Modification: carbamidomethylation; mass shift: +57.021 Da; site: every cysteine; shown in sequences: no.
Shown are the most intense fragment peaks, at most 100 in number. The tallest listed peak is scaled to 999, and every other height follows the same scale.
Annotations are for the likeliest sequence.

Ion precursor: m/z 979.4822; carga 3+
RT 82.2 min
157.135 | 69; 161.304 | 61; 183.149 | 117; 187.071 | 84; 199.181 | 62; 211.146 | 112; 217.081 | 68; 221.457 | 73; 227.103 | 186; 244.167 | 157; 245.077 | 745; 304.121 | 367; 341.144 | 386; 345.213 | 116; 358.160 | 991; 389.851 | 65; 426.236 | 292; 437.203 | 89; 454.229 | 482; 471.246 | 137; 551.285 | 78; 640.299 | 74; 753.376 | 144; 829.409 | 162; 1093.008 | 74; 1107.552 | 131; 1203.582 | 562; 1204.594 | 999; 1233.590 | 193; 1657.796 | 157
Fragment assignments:
217.081: a2
244.167: y2
245.077: b2
345.213: y3
358.160: b3
471.246: b4
1093.008: y21^2
1233.590: y24^2
What it could be:
1) DELLPLAGPGSQWLGDRGEGEDEAVTPK (confidence 60%)
2) something else (confidence 40%)
Measured neutral mass: 2935.425 Da

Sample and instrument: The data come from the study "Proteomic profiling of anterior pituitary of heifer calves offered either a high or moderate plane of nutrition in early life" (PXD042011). Organism of origin: Bos taurus. The study asks how an enhanced plane of nutrition in early life affects the anterior pituitary proteome of heifer calves. Calves were fed a high or moderate plane of nutrition from 3 to 21 weeks of age. Anterior pituitary tissue was then harvested for label-free proteomics. Recorded for this sample: material: anterior pituitary; time: 21 weeks of age. The proteins underwent trypsin digestion. Spectra were acquired by HCD fragmentation; the instrument was Q Exactive HF.